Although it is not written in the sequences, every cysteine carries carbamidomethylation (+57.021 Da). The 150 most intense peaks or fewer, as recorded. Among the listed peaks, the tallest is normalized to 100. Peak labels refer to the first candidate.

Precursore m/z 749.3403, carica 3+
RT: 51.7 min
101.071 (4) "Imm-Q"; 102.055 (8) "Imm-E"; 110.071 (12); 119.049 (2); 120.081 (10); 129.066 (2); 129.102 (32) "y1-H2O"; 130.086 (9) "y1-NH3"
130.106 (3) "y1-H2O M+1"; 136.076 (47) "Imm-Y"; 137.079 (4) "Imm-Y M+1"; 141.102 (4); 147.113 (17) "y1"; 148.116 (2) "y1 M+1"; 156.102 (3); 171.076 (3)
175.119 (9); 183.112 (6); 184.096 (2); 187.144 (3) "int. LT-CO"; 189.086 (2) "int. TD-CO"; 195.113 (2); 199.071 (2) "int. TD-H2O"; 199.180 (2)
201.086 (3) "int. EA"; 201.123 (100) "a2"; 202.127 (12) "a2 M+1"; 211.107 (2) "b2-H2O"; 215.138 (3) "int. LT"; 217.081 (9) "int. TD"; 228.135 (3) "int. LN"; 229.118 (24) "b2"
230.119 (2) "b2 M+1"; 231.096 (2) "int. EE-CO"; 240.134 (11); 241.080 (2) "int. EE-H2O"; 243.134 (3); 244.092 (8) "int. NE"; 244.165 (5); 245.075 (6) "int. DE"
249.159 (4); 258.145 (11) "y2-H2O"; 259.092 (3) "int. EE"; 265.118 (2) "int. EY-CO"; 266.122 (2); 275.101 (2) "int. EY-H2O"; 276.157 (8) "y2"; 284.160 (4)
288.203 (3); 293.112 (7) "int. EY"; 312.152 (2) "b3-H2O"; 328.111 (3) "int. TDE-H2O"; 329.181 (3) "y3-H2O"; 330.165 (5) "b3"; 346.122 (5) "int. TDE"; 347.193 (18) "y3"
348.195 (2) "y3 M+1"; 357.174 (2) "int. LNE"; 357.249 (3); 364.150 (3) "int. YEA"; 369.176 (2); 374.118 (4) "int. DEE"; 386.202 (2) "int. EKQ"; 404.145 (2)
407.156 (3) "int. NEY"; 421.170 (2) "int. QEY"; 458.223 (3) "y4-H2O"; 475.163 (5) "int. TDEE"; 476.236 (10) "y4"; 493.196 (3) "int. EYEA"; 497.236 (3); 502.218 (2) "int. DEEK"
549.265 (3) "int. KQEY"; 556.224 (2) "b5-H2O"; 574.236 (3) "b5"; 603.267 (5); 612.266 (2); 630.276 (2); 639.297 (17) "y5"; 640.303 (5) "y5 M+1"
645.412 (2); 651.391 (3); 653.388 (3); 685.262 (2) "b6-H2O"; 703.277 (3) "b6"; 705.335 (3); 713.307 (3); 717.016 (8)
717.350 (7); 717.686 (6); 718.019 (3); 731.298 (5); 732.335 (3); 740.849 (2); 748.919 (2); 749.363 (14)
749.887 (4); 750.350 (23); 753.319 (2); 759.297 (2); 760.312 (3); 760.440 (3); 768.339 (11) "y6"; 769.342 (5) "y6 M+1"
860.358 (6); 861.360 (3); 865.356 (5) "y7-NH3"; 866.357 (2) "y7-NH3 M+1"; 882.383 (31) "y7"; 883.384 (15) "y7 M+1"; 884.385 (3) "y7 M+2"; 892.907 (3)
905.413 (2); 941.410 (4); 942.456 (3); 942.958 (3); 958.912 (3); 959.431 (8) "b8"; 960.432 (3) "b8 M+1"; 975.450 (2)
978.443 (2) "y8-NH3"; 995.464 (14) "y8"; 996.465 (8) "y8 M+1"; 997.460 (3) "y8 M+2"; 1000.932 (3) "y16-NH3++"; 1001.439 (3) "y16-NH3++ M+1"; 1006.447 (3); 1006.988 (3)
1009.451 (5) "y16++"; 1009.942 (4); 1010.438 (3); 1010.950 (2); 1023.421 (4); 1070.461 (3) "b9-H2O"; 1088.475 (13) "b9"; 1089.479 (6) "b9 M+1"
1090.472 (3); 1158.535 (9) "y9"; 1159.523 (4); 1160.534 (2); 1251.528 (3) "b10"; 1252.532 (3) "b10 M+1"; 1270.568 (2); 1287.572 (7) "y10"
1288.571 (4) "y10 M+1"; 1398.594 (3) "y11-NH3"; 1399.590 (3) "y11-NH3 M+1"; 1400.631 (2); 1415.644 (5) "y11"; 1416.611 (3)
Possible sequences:
1) DLTDEEKQEYLNEYEAEK 99%
Modified residues: none; Formula: C96H144N22O40; Theoretical neutral mass: 2244.9910 Da; Matched intensity: 70%; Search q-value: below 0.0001; Source protein: SWI/SNF-related matrix-associated actin-dependent regulator of chromatin subfamily E member 1 (SMARCE1, Q969G3); Position in protein: 106-123; Species: Homo sapiens; Precursor neutral mass: 2244.999 Da; Residues the ladder does not order: D1-L2, D4-E5

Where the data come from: Organism of origin: Homo sapiens. The protease here was trypsin. MS2 spectra: HCD, acquired on Q Exactive Plus.